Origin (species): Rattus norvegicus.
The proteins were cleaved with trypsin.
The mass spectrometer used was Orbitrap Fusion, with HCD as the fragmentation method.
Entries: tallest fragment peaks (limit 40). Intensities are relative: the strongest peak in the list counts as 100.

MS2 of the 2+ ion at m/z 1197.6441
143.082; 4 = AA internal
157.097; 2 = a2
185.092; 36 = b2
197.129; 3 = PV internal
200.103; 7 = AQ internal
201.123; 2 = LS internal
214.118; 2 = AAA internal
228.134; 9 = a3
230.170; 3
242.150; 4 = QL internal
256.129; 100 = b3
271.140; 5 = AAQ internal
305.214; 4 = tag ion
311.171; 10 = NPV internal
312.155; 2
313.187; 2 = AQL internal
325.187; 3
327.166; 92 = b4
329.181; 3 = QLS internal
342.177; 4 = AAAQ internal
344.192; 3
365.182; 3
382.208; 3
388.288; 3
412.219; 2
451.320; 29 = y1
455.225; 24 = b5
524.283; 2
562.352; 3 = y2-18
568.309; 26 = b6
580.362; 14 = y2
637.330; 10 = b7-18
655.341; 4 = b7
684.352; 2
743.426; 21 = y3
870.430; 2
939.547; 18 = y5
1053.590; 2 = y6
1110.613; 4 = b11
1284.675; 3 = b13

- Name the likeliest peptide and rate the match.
  [Acetyl]-AAAAQLSLTQLSSGNPVYEK[TMTpro]
Conf.: 99%